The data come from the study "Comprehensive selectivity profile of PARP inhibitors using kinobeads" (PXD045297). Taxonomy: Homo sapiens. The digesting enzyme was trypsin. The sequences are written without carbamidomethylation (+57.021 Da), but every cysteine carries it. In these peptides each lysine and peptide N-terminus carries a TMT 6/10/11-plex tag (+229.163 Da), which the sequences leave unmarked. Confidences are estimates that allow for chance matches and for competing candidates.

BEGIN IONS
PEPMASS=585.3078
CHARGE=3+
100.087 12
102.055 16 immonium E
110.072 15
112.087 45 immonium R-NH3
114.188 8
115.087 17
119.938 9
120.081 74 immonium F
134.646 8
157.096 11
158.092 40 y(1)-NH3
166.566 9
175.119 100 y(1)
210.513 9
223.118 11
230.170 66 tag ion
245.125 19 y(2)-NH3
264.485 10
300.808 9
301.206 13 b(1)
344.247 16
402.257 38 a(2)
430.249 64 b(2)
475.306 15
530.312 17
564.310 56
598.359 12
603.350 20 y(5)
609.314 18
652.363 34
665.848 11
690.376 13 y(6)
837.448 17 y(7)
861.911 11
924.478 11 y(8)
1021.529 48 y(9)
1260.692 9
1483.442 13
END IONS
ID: AEM(+15.99)RPSFSELVSR 99%
Modifications: oxidation on M3; Chemical formula: C72[13C]4H125N20[15N]O24S; Monoisotopic mass: 1752.9032 Da; Precursor error: -0.9 ppm; Matched intensity: 63%; Bond coverage: 8 of 12; Source protein: Hepatocyte growth factor receptor (MET, P08581); Organism: Homo sapiens; Neutral mass: 1752.902 Da